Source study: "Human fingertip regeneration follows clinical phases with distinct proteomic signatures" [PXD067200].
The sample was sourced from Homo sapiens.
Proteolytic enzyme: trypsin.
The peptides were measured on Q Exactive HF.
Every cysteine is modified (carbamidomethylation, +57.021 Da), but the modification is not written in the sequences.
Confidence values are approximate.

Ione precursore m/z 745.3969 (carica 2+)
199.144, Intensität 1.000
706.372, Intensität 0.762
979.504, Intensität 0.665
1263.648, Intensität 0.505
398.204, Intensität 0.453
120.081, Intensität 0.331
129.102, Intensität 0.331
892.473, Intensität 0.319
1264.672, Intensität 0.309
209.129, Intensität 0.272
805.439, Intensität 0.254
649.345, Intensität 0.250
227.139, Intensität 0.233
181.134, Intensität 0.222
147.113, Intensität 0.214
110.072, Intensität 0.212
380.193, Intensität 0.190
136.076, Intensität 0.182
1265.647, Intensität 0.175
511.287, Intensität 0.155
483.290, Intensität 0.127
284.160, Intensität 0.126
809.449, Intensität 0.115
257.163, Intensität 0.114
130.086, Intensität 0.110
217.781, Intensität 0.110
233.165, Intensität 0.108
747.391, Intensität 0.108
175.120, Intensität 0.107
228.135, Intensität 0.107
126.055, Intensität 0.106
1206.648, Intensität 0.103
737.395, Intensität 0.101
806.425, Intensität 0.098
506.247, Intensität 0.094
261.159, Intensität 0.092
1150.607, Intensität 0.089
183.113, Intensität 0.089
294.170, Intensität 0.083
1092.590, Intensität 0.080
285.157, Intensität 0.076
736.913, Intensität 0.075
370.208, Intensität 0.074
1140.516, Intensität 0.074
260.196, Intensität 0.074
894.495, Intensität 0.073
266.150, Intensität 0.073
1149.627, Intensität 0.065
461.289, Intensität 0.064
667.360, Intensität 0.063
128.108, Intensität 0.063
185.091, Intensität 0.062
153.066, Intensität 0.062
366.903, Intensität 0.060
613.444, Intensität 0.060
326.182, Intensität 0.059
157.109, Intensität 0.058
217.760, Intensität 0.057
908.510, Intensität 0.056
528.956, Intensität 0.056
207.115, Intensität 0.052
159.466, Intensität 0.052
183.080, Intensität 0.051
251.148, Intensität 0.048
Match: (ac)-AIGGGLSSVGGGSSTIK
Confidence: 0.70
Fragment matches: a2 199.144; y8 706.372; y11 979.504; y15 1263.648; b5 398.204; y1-H2O 129.102; y10 892.473; b2-H2O 209.129; y9 805.439; y7 649.345; b2 227.139; y1 147.113; b5-H2O 380.193; b6 511.287; a6 483.290; b3 284.160; y1-NH3 130.086; int(IGG) 228.135; y12 1092.590; int(IGGG) 285.157; a5 370.208; y2 260.196; b3-H2O 266.150